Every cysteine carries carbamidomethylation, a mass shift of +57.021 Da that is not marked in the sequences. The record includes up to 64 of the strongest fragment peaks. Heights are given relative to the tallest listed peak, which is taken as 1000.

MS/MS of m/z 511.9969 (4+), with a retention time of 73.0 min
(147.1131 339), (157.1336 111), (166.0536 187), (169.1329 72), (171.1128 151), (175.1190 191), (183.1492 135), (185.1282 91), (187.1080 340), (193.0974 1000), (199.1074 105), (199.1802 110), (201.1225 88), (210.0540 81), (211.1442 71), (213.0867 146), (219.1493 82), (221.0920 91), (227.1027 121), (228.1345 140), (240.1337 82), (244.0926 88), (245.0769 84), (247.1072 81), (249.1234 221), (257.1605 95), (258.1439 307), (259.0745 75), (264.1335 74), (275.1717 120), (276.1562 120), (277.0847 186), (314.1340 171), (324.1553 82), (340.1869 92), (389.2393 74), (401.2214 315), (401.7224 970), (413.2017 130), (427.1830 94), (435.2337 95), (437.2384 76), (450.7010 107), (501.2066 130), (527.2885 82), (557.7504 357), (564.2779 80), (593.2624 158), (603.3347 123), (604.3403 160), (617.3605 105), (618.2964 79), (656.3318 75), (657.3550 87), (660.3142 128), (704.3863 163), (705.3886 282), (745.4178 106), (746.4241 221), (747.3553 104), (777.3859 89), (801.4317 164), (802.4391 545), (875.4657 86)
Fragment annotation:
147.1131: y1 +K
275.1717: y2 +Q
747.3553: y6
228.1345: b2 +IN
450.7010: b8 2+
557.7504: b10 2+ +VD
593.2624: b11 2+ +A
257.1605: y2-H2O
258.1439: y2-NH3
564.2779: y10-H2O 2+
Rank 1: INEGHHPDVDAIEDEVQK, probability 0.90
Elemental formula: C86H133N25O33; Precursor mass error: +4.3 ppm; Bonds covered: 7 of 17; Measured neutral mass: 2043.958 Da; Order not fixed by the main ion series: I1-N2, E3-D8, V9-D10, E13-V16

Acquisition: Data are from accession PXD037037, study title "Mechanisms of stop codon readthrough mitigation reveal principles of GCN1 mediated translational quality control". Species in the dataset: Caenorhabditis elegans and Homo sapiens. The peptides result from digestion with trypsin. Which instrument and fragmentation? Q Exactive HF and HCD.